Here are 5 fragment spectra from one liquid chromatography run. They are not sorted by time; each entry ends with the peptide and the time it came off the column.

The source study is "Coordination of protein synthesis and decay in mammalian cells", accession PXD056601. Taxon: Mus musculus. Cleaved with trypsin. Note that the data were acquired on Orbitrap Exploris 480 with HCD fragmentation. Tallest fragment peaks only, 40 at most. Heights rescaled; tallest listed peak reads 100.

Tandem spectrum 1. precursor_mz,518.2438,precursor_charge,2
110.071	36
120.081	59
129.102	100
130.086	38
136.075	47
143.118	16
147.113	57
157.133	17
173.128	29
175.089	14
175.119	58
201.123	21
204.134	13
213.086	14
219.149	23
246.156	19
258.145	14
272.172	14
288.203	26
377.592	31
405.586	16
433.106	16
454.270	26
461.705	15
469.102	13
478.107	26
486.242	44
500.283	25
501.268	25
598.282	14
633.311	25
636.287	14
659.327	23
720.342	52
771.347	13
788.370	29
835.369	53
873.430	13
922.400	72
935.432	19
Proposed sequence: LSDSFSHSR (high, 99%)
Peak assignments: 175.119 -> y1, 486.242 -> y4, 633.311 -> y5, 720.342 -> y6, 835.369 -> y7, 922.400 -> y8, 461.705 -> y8++, 201.123 -> b2, 173.128 -> a2, 110.071 -> imm(H), 120.081 -> imm(F)
RT (min): 43.1

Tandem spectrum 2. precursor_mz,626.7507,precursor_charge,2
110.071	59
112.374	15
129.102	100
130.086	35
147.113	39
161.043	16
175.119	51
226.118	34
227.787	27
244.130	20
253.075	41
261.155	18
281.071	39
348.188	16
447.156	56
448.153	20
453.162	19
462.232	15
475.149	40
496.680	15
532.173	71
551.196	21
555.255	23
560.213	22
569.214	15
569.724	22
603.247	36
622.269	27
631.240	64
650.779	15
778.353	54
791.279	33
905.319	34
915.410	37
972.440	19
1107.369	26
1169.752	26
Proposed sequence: C[Pyro-carbamidomethyl]HGHGVC[Carbamidomethyl]NSNK (fairly high, 90%)
Peak assignments: 147.113 -> y1, 261.155 -> y2, 348.188 -> y3, 462.232 -> y4, 622.269 -> y5, 778.353 -> y7, 915.410 -> y8, 972.440 -> y9, 555.255 -> y10++, 281.071 -> b2, 475.149 -> b4, 532.173 -> b5, 631.240 -> b6, 791.279 -> b7, 905.319 -> b8, 453.162 -> b8++, 496.680 -> b9++, 129.102 -> y1-H2O, 130.086 -> y1-NH3, 244.130 -> y2-NH3, 253.075 -> a2, 447.156 -> a4, 603.247 -> a6, 110.071 -> imm(H)
RT (min): 28.7

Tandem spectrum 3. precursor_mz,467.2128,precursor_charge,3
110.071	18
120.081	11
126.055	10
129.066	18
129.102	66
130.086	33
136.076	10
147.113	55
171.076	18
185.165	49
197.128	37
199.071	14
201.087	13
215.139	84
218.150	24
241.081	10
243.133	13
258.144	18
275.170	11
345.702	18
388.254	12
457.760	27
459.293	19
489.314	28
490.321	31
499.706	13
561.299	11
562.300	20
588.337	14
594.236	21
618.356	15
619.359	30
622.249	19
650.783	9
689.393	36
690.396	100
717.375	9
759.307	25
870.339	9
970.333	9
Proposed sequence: VLGDQQHC[Carbamidomethyl]DEAK (high, 99%)
Peak assignments: 147.113 -> y1, 218.150 -> y2, 622.249 -> y5, 759.307 -> y6, 594.236 -> y10++, 650.783 -> y11++, 129.102 -> y1-H2O, 130.086 -> y1-NH3, 870.339 -> y7-NH3, 499.706 -> y8-NH3++, 185.165 -> a2, 110.071 -> imm(H)
RT (min): 36.2

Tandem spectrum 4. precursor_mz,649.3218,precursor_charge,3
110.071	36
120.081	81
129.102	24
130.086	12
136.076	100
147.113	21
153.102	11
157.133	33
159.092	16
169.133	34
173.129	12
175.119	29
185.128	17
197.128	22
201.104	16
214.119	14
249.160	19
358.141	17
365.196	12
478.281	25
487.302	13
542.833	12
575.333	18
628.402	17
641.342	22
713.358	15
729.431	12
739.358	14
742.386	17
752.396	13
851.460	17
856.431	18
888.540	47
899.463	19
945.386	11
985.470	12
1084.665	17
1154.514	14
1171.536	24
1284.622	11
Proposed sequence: ALYSNILGEENTYLW[Trp->Kynurenin]R (fairly high, 90%)
Peak assignments: 175.119 -> y1, 365.196 -> y2, 478.281 -> y3, 641.342 -> y4, 742.386 -> y5, 856.431 -> y6, 985.470 -> y7, 1171.536 -> y9, 1284.622 -> y10, 185.128 -> b2, 1154.514 -> y9-NH3, 157.133 -> a2, 136.076 -> imm(Y), 159.092 -> imm(W)
RT (min): 120.5

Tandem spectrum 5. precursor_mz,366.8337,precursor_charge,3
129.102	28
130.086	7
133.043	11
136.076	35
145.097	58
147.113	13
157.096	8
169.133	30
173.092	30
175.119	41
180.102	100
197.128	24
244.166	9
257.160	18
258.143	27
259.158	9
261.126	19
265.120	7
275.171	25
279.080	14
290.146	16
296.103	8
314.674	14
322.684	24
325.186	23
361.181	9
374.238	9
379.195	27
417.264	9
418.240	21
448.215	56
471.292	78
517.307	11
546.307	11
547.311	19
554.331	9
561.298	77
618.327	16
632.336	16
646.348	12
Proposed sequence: C[Carbamidomethyl]YEEVKDR (high, 99%)
Peak assignments: 175.119 -> y1, 290.146 -> y2, 418.240 -> y3, 517.307 -> y4, 259.158 -> y4++, 646.348 -> y5, 314.674 -> y5-H2O++, 379.195 -> y6-H2O++, 133.043 -> a1, 296.103 -> a2, 136.076 -> imm(Y)
RT (min): 36.4